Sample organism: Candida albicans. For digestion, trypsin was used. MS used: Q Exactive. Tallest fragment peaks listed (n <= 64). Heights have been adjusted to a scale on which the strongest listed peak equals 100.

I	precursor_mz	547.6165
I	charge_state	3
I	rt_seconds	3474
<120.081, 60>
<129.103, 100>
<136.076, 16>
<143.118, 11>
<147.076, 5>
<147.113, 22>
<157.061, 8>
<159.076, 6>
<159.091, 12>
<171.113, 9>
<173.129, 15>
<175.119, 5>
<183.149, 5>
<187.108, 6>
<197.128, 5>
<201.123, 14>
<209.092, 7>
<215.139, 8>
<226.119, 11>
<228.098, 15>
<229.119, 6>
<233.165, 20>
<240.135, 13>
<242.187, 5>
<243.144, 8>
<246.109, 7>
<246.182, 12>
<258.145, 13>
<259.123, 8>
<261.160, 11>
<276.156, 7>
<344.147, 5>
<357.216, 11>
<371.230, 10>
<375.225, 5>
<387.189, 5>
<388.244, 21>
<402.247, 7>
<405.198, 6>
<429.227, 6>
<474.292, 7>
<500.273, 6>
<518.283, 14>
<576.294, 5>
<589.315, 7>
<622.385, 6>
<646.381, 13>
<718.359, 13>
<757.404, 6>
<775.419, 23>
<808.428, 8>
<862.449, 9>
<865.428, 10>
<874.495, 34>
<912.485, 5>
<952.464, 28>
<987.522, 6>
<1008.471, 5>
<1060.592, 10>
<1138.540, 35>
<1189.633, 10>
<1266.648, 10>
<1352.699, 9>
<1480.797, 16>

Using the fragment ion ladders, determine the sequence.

The uncharged mass of the precursor at m/z 547.6165 (3+) is 1639.828 Da.

y series, C-terminal residue first, counted from water plus a proton (19.018):
y1 147.113: +128.095 = K
y2 246.182: +99.069 = V
y3 375.225: +129.043 = E
y4 474.292: +99.067 = V
y5 589.315: +115.023 = D
y6 718.359: +129.044 = E
y7 865.428: +147.069 = F
y8 952.464: +87.036 = S
y9 1138.540: +186.076 = W
y10 1266.648: +128.108 = K
Intact peptide (MH+) less the final y ion: 374.19 = a gap that this step does not resolve

The steps fix [374.19 Da]KWSFEDVEVK, where a mass stands for residues that they leave open.

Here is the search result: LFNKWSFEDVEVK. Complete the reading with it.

The gap of 374.19 is LFN, calculated 374.195.
Calculated mass 1639.825 Da; observed 1639.828 Da.

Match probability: 99%
What each peak is:
mz,ion
147.113,y1 +K
246.182,y2 +V
375.225,y3 +E
474.292,y4 +V
589.315,y5 +D
718.359,y6 +E
865.428,y7 +F
952.464,y8 +S
1138.540,y9 +W
1266.648,y10 +K
261.160,b2 +LF
129.103,y1-18
357.216,y3-18
233.165,a2
344.147,int EDV
429.227,int NKW
576.294,int FNKW
120.081,imm. F
159.091,imm. W
Another precursor seems to contribute: LSSAVGWKYESVVEKLEEK [z=4] - b2 201.123, y2 276.156, y3 405.198, y4 518.283, y5 646.381, y6 775.419, y7 874.495, y9 1060.592, y10 1189.633, y11 1352.699, y12 1480.797